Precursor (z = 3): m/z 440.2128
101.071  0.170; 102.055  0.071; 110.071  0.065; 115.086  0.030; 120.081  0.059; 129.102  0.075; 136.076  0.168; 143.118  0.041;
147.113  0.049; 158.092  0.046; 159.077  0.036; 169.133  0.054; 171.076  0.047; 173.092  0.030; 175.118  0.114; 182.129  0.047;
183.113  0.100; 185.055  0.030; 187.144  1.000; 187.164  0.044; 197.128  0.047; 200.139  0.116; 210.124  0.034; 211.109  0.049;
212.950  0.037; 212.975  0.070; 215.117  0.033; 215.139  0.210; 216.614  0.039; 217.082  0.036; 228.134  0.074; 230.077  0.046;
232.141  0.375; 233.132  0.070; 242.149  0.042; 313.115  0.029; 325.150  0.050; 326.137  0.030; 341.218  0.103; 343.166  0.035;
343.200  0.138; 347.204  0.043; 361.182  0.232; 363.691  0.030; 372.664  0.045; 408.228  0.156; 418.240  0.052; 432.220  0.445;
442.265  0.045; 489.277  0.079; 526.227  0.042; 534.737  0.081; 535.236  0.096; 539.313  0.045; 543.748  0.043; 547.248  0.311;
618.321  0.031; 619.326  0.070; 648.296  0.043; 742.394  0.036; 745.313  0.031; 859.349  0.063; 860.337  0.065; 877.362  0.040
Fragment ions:
175.118	y1 +R
232.141	y2 +G
361.182	y3 +E
432.220	y4 +A
216.614	y4(2+)
547.248	y5 +D
648.296	y6 +T
877.362	y8 +DN
215.139	b2 +TI
343.200	b3 +Q
442.265	b4 +V
158.092	y1-17
215.117	y2-17
745.313	y7-17
372.664	y7-18(2+)
859.349	y8-18
860.337	y8-17
543.748	y10-18(2+)
197.128	b2-18
187.144	a2
200.139	int. QV-28
217.082	int. TD
228.134	int. QV
230.077	int. DN
242.149	int. IQ
341.218	int. IQV
101.071	imm(Q)
102.055	imm(E)
Assignment: TIQVDNTDAEGR [confident, 99%]
Monoisotopic mass: 1317.6161 Da; Mass error: +0.4 ppm; Cleavages seen: 9 of 11; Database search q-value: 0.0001; Observed mass: 1317.617 Da; Order not fixed by the main ion series: T1-I2, D5-N6
Likely co-fragmented peptide: KLAPEYEAAATR (3+, m/z 440.57): y3 347.204, y4 418.240, y5 489.277, y6 618.321

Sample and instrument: The specimen is from Bos taurus. Protease for the digest: trypsin. The experiment used Q Exactive HF as its mass spectrometer.